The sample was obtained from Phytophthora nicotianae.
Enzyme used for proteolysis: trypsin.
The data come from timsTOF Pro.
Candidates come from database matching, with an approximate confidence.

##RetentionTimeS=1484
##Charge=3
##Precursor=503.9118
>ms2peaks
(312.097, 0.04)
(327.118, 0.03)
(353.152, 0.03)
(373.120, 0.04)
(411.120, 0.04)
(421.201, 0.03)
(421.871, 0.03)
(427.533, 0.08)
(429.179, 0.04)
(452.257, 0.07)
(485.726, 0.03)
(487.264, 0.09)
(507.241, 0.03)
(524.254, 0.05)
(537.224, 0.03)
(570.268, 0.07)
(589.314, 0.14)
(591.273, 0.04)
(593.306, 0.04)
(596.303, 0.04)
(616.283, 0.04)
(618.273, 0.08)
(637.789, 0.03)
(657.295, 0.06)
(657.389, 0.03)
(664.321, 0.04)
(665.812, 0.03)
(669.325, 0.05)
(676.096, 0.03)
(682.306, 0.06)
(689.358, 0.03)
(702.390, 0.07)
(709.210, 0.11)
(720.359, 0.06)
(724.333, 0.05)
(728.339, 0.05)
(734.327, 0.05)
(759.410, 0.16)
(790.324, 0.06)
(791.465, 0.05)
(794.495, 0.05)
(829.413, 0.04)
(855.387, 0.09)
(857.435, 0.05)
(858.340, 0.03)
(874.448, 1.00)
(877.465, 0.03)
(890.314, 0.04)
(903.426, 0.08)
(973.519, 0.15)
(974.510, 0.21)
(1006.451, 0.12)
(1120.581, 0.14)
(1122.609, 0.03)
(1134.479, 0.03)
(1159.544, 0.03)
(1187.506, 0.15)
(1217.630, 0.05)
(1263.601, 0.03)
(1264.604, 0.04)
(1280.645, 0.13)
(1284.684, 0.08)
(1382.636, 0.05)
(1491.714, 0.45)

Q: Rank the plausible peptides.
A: QTC(cam)FVDGLHFSAK (prob. 0.99)

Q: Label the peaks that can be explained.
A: 452.257 y4+, 589.314 y5+, 702.390 y6+, 759.410 y7+, 874.448 y8+, 973.519 y9+, 487.264 y9++, 1120.581 y10+, 537.224 b4+, 682.306 b12++, 857.435 y8-NH3+, 1263.601 y11-NH3+, 373.120 b3-NH3+, 618.273 b5-H2O+, 790.324 b7-H2O+, 903.426 b8-H2O+, 637.789 b11-H2O++, 1264.604 y11-NH3+ isotope

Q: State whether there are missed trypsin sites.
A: No, none.

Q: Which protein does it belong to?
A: Isoamyl acetate-hydrolyzing esterase 1 (AM587_10006427, W2MNL8), residues 184 to 196.

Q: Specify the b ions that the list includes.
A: b4 and b12.

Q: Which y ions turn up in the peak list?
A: y4, y5, y6, y7, y8, y9 and y10.